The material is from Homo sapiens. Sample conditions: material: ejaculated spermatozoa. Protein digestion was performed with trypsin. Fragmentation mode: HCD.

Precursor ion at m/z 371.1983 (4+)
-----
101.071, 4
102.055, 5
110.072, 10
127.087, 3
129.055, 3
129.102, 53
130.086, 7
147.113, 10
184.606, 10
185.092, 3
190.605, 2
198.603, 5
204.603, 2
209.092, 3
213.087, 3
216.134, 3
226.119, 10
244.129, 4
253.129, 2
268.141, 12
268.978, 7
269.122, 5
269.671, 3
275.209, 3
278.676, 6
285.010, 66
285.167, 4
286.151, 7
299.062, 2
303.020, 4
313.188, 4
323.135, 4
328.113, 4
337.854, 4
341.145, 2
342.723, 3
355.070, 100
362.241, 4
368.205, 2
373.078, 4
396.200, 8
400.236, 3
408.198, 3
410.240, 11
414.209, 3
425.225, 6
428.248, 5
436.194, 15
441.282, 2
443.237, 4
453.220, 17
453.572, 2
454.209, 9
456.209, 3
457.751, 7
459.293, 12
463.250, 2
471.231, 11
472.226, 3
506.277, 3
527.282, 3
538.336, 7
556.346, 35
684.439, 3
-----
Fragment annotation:
| m/z | ion |
|---|---|
| 147.11 | y1 +K |
| 275.21 | y2 +K |
| 362.24 | y3 +S |
| 459.29 | y4 +P |
| 556.35 | y5 +P |
| 278.68 | y5^2+ |
| 684.44 | y6 +K |
| 342.72 | y6^2+ |
| 400.24 | y7^2+ +D |
| 457.75 | y8^2+ +D |
| 506.28 | y9^2+ +P |
| 337.85 | y9^3+ |
| 286.15 | b2 +ER |
| 414.21 | b3 +Q |
| 471.23 | b4 +G |
| 129.10 | y1-18 |
| 130.09 | y1-17 |
| 441.28 | y4-18 |
| 538.34 | y5-18 |
| 269.67 | y5-18^2+ |
| 268.14 | b2-18 |
| 269.12 | b2-17 |
| 396.20 | b3-18 |
| 198.60 | b3-18^2+ |
| 453.22 | b4-18 |
| 454.21 | b4-17 |
| 102.06 | a1 |
| 443.24 | a4 |
| 313.19 | internal-PSK |
| 328.11 | internal-PDD |
| 410.24 | internal-KPPS |
| 456.21 | internal-PDDK |
| 101.07 | imm. Q |
Possible sequences:
- ERQGPDDKPPSKK - very strong
PTMs: none
Intensity explained: 49%
Cleavages seen: 11 of 12
Protein match: A-kinase anchor protein 3 (AKAP3, O75969)